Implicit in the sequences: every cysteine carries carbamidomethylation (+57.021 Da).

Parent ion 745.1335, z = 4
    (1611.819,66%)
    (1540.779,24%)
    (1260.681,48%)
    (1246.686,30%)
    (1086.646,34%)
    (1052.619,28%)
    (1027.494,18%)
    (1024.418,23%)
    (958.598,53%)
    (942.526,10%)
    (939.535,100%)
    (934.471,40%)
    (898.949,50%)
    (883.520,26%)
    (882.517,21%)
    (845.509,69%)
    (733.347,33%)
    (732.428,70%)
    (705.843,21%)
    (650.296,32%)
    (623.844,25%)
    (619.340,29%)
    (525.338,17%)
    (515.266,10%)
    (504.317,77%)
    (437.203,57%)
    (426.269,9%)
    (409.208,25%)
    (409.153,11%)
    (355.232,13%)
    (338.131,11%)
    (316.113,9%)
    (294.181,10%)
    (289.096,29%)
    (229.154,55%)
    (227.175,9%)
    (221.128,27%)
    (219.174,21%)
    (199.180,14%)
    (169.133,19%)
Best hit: ILQAVQAAEDAAGQALQQADHTW(+15.99)ATVVR
Conf.: 0.25
Also possible: ILQAVQAAEDAAGQALQQADH(+15.99)TWATVVR, 0.05
Observed mass: 2976.505 Da
Fragment ions for the first candidate:
* 199.18 = a2
* 227.18 = b2
* 316.11 = internal AED
* 355.23 = b3
* 426.27 = b4
* 525.34 = b5
* 705.84 = y12-NH3++
* 898.95 = y16++
* 934.47 = y17++
* 1027.49 = y19++
* 1540.78 = y13
* 1611.82 = y14

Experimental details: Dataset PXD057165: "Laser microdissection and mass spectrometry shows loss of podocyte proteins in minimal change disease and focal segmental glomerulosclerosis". In terms of species, the sample is from Homo sapiens. Sample details: material: kidney glomeruli (laser-microdissected, FFPE biopsy); clinical group: membranous nephropathy. Protein cleavage by trypsin. MS used: Q Exactive.